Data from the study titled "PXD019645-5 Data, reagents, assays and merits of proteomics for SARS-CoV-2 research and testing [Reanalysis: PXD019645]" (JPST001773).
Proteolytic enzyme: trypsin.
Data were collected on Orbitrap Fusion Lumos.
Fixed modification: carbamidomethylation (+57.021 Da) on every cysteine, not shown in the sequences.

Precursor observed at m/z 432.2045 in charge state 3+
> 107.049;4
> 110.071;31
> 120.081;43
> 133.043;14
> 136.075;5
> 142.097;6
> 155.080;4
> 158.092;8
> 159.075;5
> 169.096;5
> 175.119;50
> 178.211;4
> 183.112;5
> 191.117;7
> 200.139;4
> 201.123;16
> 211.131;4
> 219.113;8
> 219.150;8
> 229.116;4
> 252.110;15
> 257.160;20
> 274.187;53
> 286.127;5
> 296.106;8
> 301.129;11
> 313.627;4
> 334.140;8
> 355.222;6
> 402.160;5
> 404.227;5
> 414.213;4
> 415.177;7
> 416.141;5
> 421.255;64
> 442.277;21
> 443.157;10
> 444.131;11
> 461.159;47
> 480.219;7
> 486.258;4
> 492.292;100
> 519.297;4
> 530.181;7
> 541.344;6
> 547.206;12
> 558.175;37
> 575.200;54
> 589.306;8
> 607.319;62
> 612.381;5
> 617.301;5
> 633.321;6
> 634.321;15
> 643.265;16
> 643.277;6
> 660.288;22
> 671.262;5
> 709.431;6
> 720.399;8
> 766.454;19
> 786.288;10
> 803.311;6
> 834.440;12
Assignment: CYHNLDAFVR
Match confidence: 0.99
Formula: C57H83N17O16S | Calculated monoisotopic mass: 1293.5924 Da | Mass error: -0.6 ppm | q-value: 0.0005 | Order not shown by the fragments: C1-Y2
Fragment assignments: y1 = 175.119, y2 = 274.187, y3 = 421.255, y3^2 = 211.131, y4 = 492.292, y5 = 607.319, y6 = 720.399, y7 = 834.440, y8^2 = 486.258, b3 = 461.159, b4 = 575.200, b6 = 803.311, b6^2 = 402.160, y1-NH3 = 158.092, y2-NH3 = 257.160, y3-NH3 = 404.227, y5-H2O = 589.306, b4-NH3 = 558.175, b5-NH3 = 671.262, b6-NH3 = 786.288, a1 = 133.043, a2 = 296.106, a4 = 547.206, internal AF-CO = 191.117, internal LD-CO = 201.123, internal AF = 219.113, internal LD = 229.116, internal HN = 252.110, internal YH = 301.129, internal DAF = 334.140, internal HNLD = 480.219, H immonium = 110.071, F immonium = 120.081, Y immonium = 136.075